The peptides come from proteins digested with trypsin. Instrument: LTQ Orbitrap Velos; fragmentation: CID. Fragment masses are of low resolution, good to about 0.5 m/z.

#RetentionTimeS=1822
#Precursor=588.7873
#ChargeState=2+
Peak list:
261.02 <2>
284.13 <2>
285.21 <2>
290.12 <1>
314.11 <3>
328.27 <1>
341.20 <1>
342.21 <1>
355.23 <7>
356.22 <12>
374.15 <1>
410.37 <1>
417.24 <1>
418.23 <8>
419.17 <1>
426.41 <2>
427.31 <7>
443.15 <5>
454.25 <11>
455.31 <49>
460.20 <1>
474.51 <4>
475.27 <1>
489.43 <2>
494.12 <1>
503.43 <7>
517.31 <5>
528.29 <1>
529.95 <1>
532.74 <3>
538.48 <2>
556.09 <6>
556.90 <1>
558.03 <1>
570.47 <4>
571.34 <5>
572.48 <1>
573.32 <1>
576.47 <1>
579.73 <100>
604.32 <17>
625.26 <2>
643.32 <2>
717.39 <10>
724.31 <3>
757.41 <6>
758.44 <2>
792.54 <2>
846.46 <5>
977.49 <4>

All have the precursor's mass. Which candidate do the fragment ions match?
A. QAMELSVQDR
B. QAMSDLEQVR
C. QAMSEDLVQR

QAMELSVQDR, candidate A. How many b and y ions does each candidate match? 10 for A, 5 for B and 4 for C.

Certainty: very high, 99%
Fragment matches:
mz,ion
314.11,b3-NH3
418.23,y3
419.17,y3 iso1
443.15,b4-NH3
517.31,y4
579.73,prec-H2O++
604.32,y5
717.39,y6
846.46,y7
977.49,y8